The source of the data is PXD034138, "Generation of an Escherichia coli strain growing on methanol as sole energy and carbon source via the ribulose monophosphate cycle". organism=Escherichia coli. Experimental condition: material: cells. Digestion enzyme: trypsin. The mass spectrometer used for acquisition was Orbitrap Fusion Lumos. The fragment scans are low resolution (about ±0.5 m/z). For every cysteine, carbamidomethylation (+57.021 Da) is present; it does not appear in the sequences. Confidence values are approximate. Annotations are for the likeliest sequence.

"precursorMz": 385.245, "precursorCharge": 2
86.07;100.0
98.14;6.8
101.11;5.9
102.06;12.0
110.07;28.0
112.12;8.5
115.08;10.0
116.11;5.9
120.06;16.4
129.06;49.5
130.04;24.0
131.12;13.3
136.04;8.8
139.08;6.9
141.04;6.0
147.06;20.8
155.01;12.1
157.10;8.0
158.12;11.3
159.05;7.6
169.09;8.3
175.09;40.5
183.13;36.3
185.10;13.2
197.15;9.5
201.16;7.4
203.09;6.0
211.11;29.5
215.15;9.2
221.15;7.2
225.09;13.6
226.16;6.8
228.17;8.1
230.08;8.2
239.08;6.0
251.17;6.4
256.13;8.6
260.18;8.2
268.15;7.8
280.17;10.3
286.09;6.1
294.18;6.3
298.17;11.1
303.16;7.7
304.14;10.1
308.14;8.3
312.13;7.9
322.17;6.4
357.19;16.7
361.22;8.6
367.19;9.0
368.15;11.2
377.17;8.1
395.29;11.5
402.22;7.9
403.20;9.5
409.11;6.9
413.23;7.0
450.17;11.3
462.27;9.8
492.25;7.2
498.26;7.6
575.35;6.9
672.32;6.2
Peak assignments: 147.06 y1 +K, 260.18 y2 +I, 361.22 y3 +T, 462.27 y4 +T, 575.35 y5 +L, 672.32 y6 +P, 308.14 b3 +PPL, 409.11 b4 +T, 129.06 y1-H2O, 492.25 b5-H2O, 280.17 a3, 86.07 imm(L/I)
Proposed sequence: PPLTTIK, very strong, 99%
PTMs: none | Elemental formula: C36H64N8O10 | Theoretical neutral mass: 768.4745 Da | Bonds covered: 6 of 6 | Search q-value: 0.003 | Observed mass: 768.475 Da | Termini: one end was not made by the enzyme